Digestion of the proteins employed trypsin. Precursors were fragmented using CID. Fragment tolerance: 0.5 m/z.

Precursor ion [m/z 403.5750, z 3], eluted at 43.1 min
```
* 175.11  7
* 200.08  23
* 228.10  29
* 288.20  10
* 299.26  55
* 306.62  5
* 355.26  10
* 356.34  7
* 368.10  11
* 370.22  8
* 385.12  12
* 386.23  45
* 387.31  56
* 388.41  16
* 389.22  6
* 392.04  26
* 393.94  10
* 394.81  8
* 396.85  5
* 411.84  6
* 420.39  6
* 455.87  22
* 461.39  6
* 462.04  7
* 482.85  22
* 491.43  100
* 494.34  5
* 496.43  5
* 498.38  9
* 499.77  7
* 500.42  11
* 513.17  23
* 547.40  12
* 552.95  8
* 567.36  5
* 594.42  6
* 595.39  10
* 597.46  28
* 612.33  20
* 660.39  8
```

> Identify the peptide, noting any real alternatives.
NLAAGANPIVLR
ID confidence: very high, 99%
Other contenders: none close

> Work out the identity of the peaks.
175.11: y1, 288.20: y2, 387.31: y3, 500.42: y4, 597.46: y5, 392.04: y7++, 420.39: y8++, 455.87: y9++, 491.43: y10++, 228.10: b2, 370.22: b4, 498.38: b6, 612.33: b7, 306.62: b7++, 355.26: b8++, 461.39: b10++, 594.42: b7-H2O, 200.08: a2, 299.26: b3 or y5++, 388.41: y3 iso1

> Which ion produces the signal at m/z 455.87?
m/z 455.87 is assigned as y9++, that is, the last 9 residues (AGANPIVLR), charge 2+.

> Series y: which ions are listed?
y1, y2, y3, y4, y5, y7, y8, y9 and y10.